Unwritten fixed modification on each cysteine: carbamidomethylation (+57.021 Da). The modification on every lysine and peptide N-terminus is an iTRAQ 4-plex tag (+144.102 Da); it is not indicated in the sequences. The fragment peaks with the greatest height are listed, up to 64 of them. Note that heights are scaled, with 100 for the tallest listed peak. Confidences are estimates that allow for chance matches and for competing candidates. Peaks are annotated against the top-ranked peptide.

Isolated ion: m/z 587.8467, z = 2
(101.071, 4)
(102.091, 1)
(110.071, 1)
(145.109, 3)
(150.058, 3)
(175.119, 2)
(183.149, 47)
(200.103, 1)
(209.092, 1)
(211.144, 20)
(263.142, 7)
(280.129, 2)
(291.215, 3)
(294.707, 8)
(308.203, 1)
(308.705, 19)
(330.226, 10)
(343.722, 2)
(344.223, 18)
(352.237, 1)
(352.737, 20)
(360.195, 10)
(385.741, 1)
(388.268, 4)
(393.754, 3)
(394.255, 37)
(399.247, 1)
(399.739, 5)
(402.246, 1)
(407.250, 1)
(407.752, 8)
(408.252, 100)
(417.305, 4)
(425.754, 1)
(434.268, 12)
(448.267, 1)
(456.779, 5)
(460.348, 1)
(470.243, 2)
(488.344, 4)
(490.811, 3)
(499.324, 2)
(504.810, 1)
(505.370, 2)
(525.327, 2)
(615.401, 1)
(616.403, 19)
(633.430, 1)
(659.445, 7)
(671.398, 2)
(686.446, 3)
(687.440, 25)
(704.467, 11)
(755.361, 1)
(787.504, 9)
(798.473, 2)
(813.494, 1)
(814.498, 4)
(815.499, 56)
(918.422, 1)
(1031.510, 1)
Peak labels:
  150.058 y1 +M
  263.142 y2 +I
  360.195 y3 +P
  417.305 b1 +K
  488.344 b2 +A
  616.403 b3 +Q
  687.440 b4 +A
  344.223 b4²⁺
  815.499 b5 +Q
  408.252 b5²⁺
  456.779 b6²⁺ +P
  470.243 y4-H2O
  798.473 b5-NH3
  399.247 b5-H2O²⁺
  399.739 b5-NH3²⁺
  448.267 b6-NH3²⁺
  504.810 b7-NH3²⁺
  460.348 a2
  659.445 a4
  787.504 a5
  183.149 internal-PI-CO
  200.103 internal-AQ
  211.144 internal-PI
  101.071 immonium Q
  145.109 tag ion
Suggested sequence: KAQAQPIM (prob. 99%)
Mods: only the fixed ones | Formula: C46[13C]6H91N13[15N]2O13S | Theoretical neutral mass: 1173.6783 Da | Mass error: +0.4 ppm | Intensity explained: 67% | Backbone bonds with an ion: 7 of 7 | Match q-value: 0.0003 | Protein match: ATP synthase peripheral stalk subunit b, mitochondrial (Atp5pb, Q9CQQ7) | Location: 249-256 | Taxon: Mus musculus | Neutral mass: 1173.679 Da | Order not shown by the fragments: none

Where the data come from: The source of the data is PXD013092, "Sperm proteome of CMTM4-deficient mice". The biological material was derived from Mus musculus. Sample details: material: sperm; itraq mix: Cmtm4 knockout and wild type. Protease: trypsin. Spectra from Q Exactive.